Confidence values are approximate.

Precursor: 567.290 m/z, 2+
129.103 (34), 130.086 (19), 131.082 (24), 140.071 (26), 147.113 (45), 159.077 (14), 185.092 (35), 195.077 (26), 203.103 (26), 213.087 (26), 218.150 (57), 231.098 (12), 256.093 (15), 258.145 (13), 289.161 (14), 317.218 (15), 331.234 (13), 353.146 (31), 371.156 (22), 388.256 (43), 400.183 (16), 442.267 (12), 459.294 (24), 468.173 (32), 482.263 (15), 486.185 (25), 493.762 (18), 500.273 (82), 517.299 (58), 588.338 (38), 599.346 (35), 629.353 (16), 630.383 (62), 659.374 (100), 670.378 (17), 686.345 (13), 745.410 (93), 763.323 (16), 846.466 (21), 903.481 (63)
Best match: ETGTDLEAVAK
Probability correct: 0.99
Mods: none
Matched intensity: 60%
Taxon: Homo sapiens
Precursor neutral mass: 1132.565 Da
Residues the ladder does not order: E1-T2
Labelled peaks:
147.113  y1
218.150  y2
317.218  y3
388.256  y4
517.299  y5
630.383  y6
745.410  y7
846.466  y8
903.481  y9
231.098  b2
129.103  y1-H2O
130.086  y1-NH3
500.273  y5-NH3
493.762  y10-H2O++
213.087  b2-H2O
371.156  b4-H2O
486.185  b5-H2O
203.103  a2
131.082  int TG-CO
159.077  int TG

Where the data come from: Taxonomy: Homo sapiens. Fragmentation | HCD.